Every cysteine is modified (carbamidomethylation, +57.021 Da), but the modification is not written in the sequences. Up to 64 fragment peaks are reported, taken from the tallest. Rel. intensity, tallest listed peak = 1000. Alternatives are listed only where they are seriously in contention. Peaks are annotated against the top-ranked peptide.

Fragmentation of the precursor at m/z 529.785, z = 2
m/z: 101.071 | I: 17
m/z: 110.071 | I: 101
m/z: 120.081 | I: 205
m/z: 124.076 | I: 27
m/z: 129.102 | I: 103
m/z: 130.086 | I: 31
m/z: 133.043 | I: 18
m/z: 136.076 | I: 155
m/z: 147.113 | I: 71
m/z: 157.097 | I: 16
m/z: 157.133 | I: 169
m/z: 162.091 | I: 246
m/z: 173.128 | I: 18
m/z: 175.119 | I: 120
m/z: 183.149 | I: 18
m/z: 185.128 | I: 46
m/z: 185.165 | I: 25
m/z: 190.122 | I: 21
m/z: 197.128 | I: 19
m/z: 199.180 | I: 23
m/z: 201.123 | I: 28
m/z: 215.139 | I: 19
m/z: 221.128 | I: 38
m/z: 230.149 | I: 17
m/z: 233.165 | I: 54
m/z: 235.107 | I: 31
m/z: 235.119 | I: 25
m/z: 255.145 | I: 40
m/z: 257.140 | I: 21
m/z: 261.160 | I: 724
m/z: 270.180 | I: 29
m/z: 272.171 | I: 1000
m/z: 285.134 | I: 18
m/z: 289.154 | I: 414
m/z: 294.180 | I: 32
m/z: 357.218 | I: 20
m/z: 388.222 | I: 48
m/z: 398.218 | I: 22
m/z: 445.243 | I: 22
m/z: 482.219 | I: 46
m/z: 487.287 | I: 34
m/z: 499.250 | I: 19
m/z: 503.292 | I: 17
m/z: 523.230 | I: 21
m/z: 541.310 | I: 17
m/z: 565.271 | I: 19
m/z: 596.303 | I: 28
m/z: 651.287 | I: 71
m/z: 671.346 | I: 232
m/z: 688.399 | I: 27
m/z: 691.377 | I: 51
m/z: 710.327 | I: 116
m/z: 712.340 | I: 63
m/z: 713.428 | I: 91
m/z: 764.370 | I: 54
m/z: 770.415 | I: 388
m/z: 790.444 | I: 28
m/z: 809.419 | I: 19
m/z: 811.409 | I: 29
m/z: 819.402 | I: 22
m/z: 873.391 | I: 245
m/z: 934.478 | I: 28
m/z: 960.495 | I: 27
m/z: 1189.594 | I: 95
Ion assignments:
129.102 → internal VG-CO
136.076 → immonium Y
157.097 → internal VG
175.119 → y1
255.145 → y2-NH3
261.160 → a2
272.171 → y2
289.154 → b2
388.222 → b3
445.243 → b4
671.346 → y6
770.415 → y7
Proposed peptide: (+26)-VYVGNLDPR (good, 85%)
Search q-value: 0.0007
Neutral mass: 1057.555 Da

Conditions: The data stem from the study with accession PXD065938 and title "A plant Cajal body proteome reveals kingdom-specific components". Species: Nicotiana benthamiana. Experimental condition: material: leaf nuclear fractions and isolated Cajal bodies; extract: fluorescence-activated sorted nuclei and particles, crosslink reversed; method: label-free, Orbitrap Exploris 480, top20 HCD; pooled peak list. The enzyme used for digestion was trypsin. The peak lists were processed by MaxQuant, which moves fragments of known charge to their 1+ m/z.